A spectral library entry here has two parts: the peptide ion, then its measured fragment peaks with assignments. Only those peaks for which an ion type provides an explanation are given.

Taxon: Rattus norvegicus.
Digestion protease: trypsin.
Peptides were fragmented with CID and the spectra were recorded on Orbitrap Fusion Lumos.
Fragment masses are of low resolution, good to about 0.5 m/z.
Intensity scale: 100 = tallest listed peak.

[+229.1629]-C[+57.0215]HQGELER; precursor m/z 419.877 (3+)
175.14 ... 11 (y1)
304.15 ... 5 (y2)
328.26 ... 40 (b3^2)
357.03 ... 33 (b4^2 or y6-H2O^2)
366.29 ... 11 (y6^2)
390.21 ... 5 (b1)
414.25 ... 100 (parent-H2O^3)
499.22 ... 4 (a2)
527.26 ... 38 (b2)
528.26 ... 7 (b2 isotope)
546.27 ... 5 (y4)
603.26 ... 37 (y5)
604.30 ... 8 (y5 isotope)
731.35 ... 4 (y6)
ID confidence: secure